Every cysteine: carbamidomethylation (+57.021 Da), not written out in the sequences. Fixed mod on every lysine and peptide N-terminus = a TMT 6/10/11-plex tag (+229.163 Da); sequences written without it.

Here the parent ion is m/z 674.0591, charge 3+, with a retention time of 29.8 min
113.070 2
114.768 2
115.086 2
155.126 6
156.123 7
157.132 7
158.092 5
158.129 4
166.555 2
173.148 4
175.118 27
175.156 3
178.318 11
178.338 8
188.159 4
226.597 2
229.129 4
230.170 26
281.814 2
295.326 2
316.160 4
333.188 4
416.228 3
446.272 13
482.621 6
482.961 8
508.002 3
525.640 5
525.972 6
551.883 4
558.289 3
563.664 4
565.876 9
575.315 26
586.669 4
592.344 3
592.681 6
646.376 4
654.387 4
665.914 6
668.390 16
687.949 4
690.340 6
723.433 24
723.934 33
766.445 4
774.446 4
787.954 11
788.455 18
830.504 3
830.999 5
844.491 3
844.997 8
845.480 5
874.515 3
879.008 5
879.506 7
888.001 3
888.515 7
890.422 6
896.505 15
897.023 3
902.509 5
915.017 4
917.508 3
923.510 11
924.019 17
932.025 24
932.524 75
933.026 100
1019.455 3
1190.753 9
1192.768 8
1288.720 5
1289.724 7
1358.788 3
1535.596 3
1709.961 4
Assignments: y1-NH3 158.092; y1 175.118; y2-NH3 229.129; cleaved tag 230.170; y3-NH3 316.160; y3 333.188; y4 446.272; y5-NH3 558.289; b4 2+ 565.876; y5 575.315; b6 2+ 665.914; parent-NH3 3+ 668.390; y6 690.340; b7 2+ 723.433; b7 2+ 13C 723.934; b8 2+ 787.954; b8 2+ 13C 788.455; b9 2+ 844.491; b10-H2O 2+ 879.008; b10-NH3 2+ 879.506; b10 2+ 888.001; y8 890.422; b11-NH3 2+ 915.017; y9 1019.455
Top hit: GKKEAEDELSAR
Confidence: very strong
Runners-up: -
PTMs: only the fixed ones
Calculated mass: 2019.1569 Da
Mass error: -0.7 ppm
Intensity explained: 36%
From protein: Lon protease homolog, mitochondrial (LONP1, P36776)
Position in protein: 242-253
Species: Homo sapiens
Order not fixed by the main ion series: G1-K3, A5-E6

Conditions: Organism: Homo sapiens. Peptides were produced with trypsin as the protease. Instrument: Orbitrap Fusion Lumos (fragmentation by HCD).